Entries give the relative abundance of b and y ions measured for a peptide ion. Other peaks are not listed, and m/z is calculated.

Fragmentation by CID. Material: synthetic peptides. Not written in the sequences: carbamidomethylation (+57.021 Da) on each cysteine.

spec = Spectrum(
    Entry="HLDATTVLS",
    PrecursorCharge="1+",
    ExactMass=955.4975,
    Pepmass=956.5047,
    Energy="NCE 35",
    peakList=[(318.202,1,"y3"),(366.177,1,"b3"),(419.250,1,"y4"),(437.214,2,"b4"),(520.298,3,"y5"),(538.262,4,"b5"),(591.335,1,"y6"),(639.310,8,"b6"),(706.362,1,"y7"),(738.378,56,"b7"),(819.446,1,"y8"),(851.462,100,"b8")]
)

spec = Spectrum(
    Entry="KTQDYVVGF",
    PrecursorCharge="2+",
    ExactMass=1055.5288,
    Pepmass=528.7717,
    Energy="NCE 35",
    peakList=[(166.086,20,"y1"),(223.108,57,"y2"),(230.150,1,"b2"),(237.121,1,"b4(2+)"),(322.176,32,"y3"),(358.208,4,"b3"),(368.187,1,"b6(2+)"),(417.721,2,"b7(2+)"),(421.245,11,"y4"),(446.232,11,"b8(2+)"),(473.235,4,"b4"),(584.308,4,"y5"),(636.299,12,"b5"),(699.335,3,"y6"),(735.367,57,"b6"),(827.393,1,"y7"),(834.436,100,"b7"),(891.457,31,"b8"),(928.441,1,"y8")]
)

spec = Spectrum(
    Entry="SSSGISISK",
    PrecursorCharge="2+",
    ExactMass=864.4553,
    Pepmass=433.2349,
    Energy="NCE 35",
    peakList=[(147.113,14,"y1"),(175.071,29,"b2"),(234.145,20,"y2"),(262.103,3,"b3"),(274.176,1,"y5(2+)"),(319.125,4,"b4"),(346.203,14,"y7(2+)"),(347.229,5,"y3"),(389.719,3,"y8(2+)"),(519.241,3,"b6"),(547.345,10,"y5"),(604.366,31,"y6"),(632.325,4,"b7"),(691.398,100,"y7"),(719.357,4,"b8"),(778.430,3,"y8")]
)

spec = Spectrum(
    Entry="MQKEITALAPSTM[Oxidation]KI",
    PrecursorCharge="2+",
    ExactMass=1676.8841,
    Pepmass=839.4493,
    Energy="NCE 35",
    peakList=[(260.106,5,"b2"),(260.197,5,"y2"),(382.205,1,"y7(2+)"),(388.201,3,"b3"),(407.232,3,"y3"),(508.280,4,"y4"),(517.244,16,"b4"),(581.331,2,"y11(2+)"),(595.312,5,"y5"),(630.328,22,"b5"),(636.337,2,"b12(2+)"),(692.365,100,"y6"),(709.855,47,"b13(2+)"),(709.900,47,"y13(2+)"),(731.376,14,"b6"),(763.402,72,"y7"),(773.902,10,"b14(2+)"),(773.929,10,"y14(2+)"),(802.413,20,"b7"),(876.486,23,"y8"),(915.497,41,"b8"),(947.523,22,"y9"),(986.534,86,"b9"),(1048.571,33,"y10"),(1083.587,2,"b10"),(1161.655,14,"y11"),(1170.619,3,"b11"),(1271.666,1,"b12"),(1290.697,19,"y12"),(1418.702,8,"b13"),(1418.792,8,"y13")]
)

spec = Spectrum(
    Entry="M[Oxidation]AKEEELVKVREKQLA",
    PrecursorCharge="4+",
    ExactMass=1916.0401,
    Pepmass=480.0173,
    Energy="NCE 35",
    peakList=[(174.091,1,"b3(2+)"),(203.139,5,"y2"),(219.080,4,"b2"),(230.150,1,"y4(2+)"),(248.817,1,"y6(3+)"),(294.671,4,"y5(2+)"),(303.134,3,"b5(2+)"),(324.538,1,"y8(3+)"),(331.198,1,"y3"),(347.175,3,"b3"),(357.561,12,"y9(3+)"),(358.855,5,"b9(3+)"),(367.655,14,"b6(2+)"),(372.722,1,"y6(2+)"),(395.256,100,"y10(3+)"),(422.256,19,"y7(2+)"),(424.197,17,"b7(2+)"),(438.270,91,"y11(3+)"),(443.911,11,"b11(3+)"),(473.731,1,"b8(2+)"),(481.284,1,"y12(3+)"),(486.303,44,"y8(2+)"),(524.298,66,"y13(3+)"),(529.624,10,"b13(3+)"),(535.838,81,"y9(2+)"),(537.779,13,"b9(2+)"),(566.996,65,"y14(3+)"),(572.310,31,"b14(3+)"),(587.313,7,"b10(2+)"),(588.335,19,"y5"),(590.676,21,"y15(3+)"),(592.380,88,"y10(2+)"),(605.260,33,"b5"),(610.005,55,"b15(3+)"),(656.901,13,"y11(2+)"),(665.363,1,"b11(2+)"),(721.422,6,"y12(2+)"),(729.885,2,"b12(2+)"),(734.303,38,"b6"),(744.436,2,"y6"),(785.944,22,"y13(2+)"),(793.932,4,"b13(2+)"),(843.505,3,"y7"),(847.387,10,"b7"),(849.991,1,"y14(2+)"),(857.961,1,"b14(2+)"),(885.510,1,"y15(2+)"),(946.455,2,"b8"),(971.600,1,"y8"),(1070.668,1,"y9"),(1173.618,1,"b10")]
)

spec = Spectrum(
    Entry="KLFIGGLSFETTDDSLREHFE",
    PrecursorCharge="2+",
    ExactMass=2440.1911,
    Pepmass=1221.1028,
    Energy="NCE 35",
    peakList=[(389.255,2,"b3"),(432.188,6,"y3"),(502.339,10,"b4"),(559.360,9,"b5"),(561.230,3,"y4"),(597.332,2,"b11(2+)"),(616.382,5,"b6"),(675.302,2,"y11(2+)"),(705.369,1,"b13(2+)"),(717.331,17,"y5"),(729.466,13,"b7"),(762.883,2,"b14(2+)"),(813.358,4,"y13(2+)"),(816.498,9,"b8"),(830.416,17,"y6"),(913.416,5,"y15(2+)"),(917.448,100,"y7"),(941.926,10,"y16(2+)"),(963.566,12,"b9"),(970.437,10,"y17(2+)"),(1005.513,11,"b18(2+)"),(1026.979,11,"y18(2+)"),(1032.474,74,"y8"),(1074.042,13,"b19(2+)"),(1092.609,26,"b10"),(1147.501,37,"y9"),(1147.576,37,"b20(2+)"),(1157.055,91,"y20(2+)"),(1193.656,40,"b11"),(1248.549,10,"y10"),(1294.704,6,"b12"),(1349.597,32,"y11"),(1409.731,38,"b13"),(1478.639,12,"y12"),(1524.758,29,"b14"),(1611.790,2,"b15"),(1625.708,12,"y13"),(1712.740,21,"y14"),(1724.874,4,"b16"),(1825.824,7,"y15"),(1880.975,5,"b17"),(1882.845,11,"y16"),(1939.867,10,"y17")]
)

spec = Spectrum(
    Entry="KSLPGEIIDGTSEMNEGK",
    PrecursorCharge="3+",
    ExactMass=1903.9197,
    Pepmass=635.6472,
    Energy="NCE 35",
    peakList=[(204.134,10,"y2"),(216.134,6,"b2"),(224.114,10,"y4(2+)"),(242.150,16,"b5(2+)"),(329.218,35,"b3"),(333.177,19,"y3"),(354.155,14,"y6(2+)"),(363.213,7,"b7(2+)"),(397.671,19,"y7(2+)"),(419.755,42,"b8(2+)"),(426.271,11,"b4"),(447.220,37,"y4"),(448.195,26,"y8(2+)"),(476.706,65,"y9(2+)"),(483.293,4,"b5"),(534.219,28,"y10(2+)"),(556.303,55,"b11(2+)"),(578.260,91,"y5"),(590.761,68,"y11(2+)"),(599.819,31,"b12(2+)"),(612.335,53,"b6"),(647.303,9,"y12(2+)"),(664.341,52,"b13(2+)"),(707.303,46,"y6"),(725.419,100,"b7"),(729.861,41,"b14(2+)"),(740.335,11,"y14(2+)"),(786.882,10,"b15(2+)"),(788.862,40,"y15(2+)"),(794.335,62,"y7"),(838.503,59,"b8"),(845.404,47,"y16(2+)"),(851.404,51,"b16(2+)"),(879.914,40,"b17(2+)"),(888.920,6,"y17(2+)"),(895.383,25,"y8"),(952.404,33,"y9"),(953.530,32,"b9"),(1010.552,16,"b10"),(1067.431,27,"y10"),(1180.515,1,"y11"),(1198.631,2,"b12"),(1327.674,1,"b13")]
)

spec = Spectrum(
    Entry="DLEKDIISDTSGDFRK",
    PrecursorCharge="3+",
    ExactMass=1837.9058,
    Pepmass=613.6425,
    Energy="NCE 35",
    peakList=[(225.645,10,"y3(2+)"),(229.118,14,"b2"),(283.158,2,"y4(2+)"),(301.145,1,"b5(2+)"),(303.214,3,"y2"),(311.669,10,"y5(2+)"),(355.185,20,"y6(2+)"),(358.161,6,"b3"),(405.709,76,"y7(2+)"),(414.229,2,"b7(2+)"),(450.282,72,"y3"),(457.745,6,"b8(2+)"),(463.222,15,"y8(2+)"),(486.256,7,"b4"),(506.738,51,"y9(2+)"),(515.259,2,"b9(2+)"),(563.280,41,"y10(2+)"),(565.309,31,"y4"),(565.782,31,"b10(2+)"),(609.298,1,"b11(2+)"),(619.822,9,"y11(2+)"),(622.331,45,"y5"),(637.809,2,"b12(2+)"),(677.336,40,"y12(2+)"),(695.323,2,"b13(2+)"),(709.363,76,"y6"),(714.367,52,"b6"),(741.383,50,"y13(2+)"),(805.905,100,"y14(2+)"),(810.410,34,"y7"),(827.451,49,"b7"),(846.907,20,"b15(2+)"),(862.447,1,"y15(2+)"),(914.483,12,"b8"),(925.437,16,"y8"),(1012.469,34,"y9"),(1029.510,34,"b9"),(1125.553,3,"y10"),(1130.558,4,"b10"),(1217.590,1,"b11"),(1238.638,1,"y11"),(1274.611,1,"b12"),(1353.664,1,"y12"),(1389.638,2,"b13"),(1536.706,1,"b14")]
)

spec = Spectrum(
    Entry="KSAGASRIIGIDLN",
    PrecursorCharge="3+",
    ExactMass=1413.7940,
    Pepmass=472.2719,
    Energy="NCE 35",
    peakList=[(133.061,1,"y1"),(144.089,1,"b3(2+)"),(208.119,1,"b5(2+)"),(216.134,1,"b2"),(246.145,5,"y2"),(287.171,1,"b3"),(329.685,1,"b7(2+)"),(344.193,5,"b4"),(361.172,10,"y3"),(386.227,3,"b8(2+)"),(415.230,2,"b5"),(442.769,21,"b9(2+)"),(457.277,3,"y8(2+)"),(500.793,1,"y9(2+)"),(502.262,1,"b6"),(527.822,40,"b11(2+)"),(531.277,4,"y5"),(536.311,1,"y10(2+)"),(564.822,1,"y11(2+)"),(585.336,20,"b12(2+)"),(600.341,1,"y12(2+)"),(641.878,100,"b13(2+)"),(644.361,3,"y6"),(658.363,1,"b7"),(757.445,1,"y7"),(771.447,1,"b8"),(884.531,1,"b9"),(913.547,1,"y8"),(941.553,1,"b10"),(1000.579,1,"y9"),(1054.637,1,"b11"),(1169.664,1,"b12")]
)